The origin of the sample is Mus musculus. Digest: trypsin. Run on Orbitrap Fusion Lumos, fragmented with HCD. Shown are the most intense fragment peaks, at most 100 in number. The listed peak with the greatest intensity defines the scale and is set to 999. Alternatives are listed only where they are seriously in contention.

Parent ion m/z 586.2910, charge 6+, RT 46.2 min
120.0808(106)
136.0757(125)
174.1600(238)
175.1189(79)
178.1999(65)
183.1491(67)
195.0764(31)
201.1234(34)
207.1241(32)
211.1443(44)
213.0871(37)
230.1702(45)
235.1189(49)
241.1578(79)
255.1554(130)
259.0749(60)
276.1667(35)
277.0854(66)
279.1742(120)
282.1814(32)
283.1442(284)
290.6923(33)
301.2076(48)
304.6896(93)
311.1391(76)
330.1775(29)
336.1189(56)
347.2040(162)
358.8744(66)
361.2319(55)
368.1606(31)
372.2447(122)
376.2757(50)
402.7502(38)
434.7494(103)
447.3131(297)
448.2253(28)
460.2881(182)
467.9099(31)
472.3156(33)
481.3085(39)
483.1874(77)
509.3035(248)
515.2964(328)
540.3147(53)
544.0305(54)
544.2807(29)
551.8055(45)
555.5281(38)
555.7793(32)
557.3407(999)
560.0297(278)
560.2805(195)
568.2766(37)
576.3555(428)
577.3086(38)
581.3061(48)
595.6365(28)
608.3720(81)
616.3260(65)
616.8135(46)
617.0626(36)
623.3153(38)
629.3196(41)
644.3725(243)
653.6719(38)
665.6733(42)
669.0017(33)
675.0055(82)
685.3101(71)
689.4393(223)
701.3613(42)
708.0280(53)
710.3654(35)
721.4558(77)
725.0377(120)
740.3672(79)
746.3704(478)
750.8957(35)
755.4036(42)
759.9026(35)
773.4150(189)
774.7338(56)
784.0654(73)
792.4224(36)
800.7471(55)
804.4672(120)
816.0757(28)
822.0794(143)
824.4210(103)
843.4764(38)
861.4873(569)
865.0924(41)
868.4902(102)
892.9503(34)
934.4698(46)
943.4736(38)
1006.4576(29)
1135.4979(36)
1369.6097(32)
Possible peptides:
* [+229.1629]-AAHVLM[+15.9949]PHESTVEHTHVDINEM[+15.9949]ESPLATR: high
Modifications: a TMT 6/10/11-plex tag on the N-terminus, oxidation on M6 and oxidation on M22
Formula: C146[13C]4H239N42[15N]O50S2
Calculated mass: 3511.7027 Da
Matched intensity: 50%
Bonds covered: 26 of 28
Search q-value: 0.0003
Protein match: Cytosolic purine 5'-nucleotidase (Nt5c2, Q3V1L4)
Residues: 479-507
Species: Mus musculus
Assigned peaks: 175.1189 y1, 276.1667 y2, 347.2040 y3, 460.2881 y4, 557.3407 y5, 279.1742 y5(2+), 644.3725 y6, 773.4150 y7, 301.2076 b1, 372.2447 b2, 509.3035 b3, 255.1554 b3(2+), 608.3720 b4, 304.6896 b4(2+), 721.4558 b5, 361.2319 b5(2+), 868.4902 b6, 434.7494 b6(2+), 551.8055 b8(2+), 616.3260 b9(2+), 710.3654 b11(2+), 759.9026 b12(2+), 824.4210 b13(2+), 892.9503 b14(2+), 595.6365 b14(3+), 943.4736 b15(2+), 629.3196 b15(3+), 675.0055 b16(3+), 708.0280 b17(3+), 746.3704 b18(3+), 784.0654 b19(3+), 822.0794 b20(3+), 865.0924 b21(3+), 330.1775 y3-17, 540.3147 y5-17, 755.4036 y7-18, 701.3613 b11-18(2+), 750.8957 b12-18(2+), 934.4698 b15-18(2+), 481.3085 a3, 183.1491 int(PL-28), 201.1234 int(TV), 207.1241 int(PH-28), 211.1443 int(PL), 235.1189 int(PH), 259.0749 int(EM[+15.9949]-18), 277.0854 int(EM[+15.9949]), 282.1814 int(PLA), 230.1702 tag ion